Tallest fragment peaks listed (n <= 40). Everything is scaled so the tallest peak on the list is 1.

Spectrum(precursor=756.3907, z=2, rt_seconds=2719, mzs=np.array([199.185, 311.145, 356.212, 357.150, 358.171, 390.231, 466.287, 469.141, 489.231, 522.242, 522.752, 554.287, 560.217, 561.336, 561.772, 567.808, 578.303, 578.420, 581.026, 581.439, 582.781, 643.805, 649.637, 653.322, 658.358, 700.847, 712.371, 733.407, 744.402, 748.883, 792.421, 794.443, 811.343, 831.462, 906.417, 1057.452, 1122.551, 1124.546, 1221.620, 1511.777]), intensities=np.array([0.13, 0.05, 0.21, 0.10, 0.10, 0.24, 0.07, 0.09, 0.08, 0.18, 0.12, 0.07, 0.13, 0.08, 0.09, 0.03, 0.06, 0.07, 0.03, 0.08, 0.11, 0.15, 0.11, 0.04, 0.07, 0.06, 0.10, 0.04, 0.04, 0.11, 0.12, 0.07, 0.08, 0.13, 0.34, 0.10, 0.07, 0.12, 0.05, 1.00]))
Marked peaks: y4 390.231, y9 906.417, y10++ +H 522.242, b3 +LLE 356.212, b7 792.421, b10 +SQD 1122.551, b10++ 561.772, b11 +V 1221.620
Candidates, best first:
  LLELHGESQDVGSK (prob. 90%)
Mods: none | Elemental formula: C64H106N18O24 | Calculated monoisotopic mass: 1510.7627 Da | Precursor error: +2.7 ppm | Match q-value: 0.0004 | From protein: Small ribosomal subunit protein eS1A (rps101, Q09781) | Location: 228-241 | Taxon: Schizosaccharomyces pombe | Order not shown by the fragments: L1-E3, G6-E7, S8-D10, G12-K14

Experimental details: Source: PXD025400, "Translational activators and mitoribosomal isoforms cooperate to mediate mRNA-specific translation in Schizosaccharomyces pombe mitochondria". The sample under study is from Schizosaccharomyces pombe 927. Anti-cMyc immunoprecipitation from mitochondria (Mg2+), short SDS-PAGE migration, Coomassie staining, in-gel trypsin digestion; nanoElute C18 Aurora column 100 min gradient, timsTOF Pro PASEF DDA, m/z 100-1700. Experimental condition: material: mitochondria; extract: anti-cMyc immunoprecipitate. The peptides result from digestion with trypsin. Measurements were performed with timsTOF Pro as the instrument.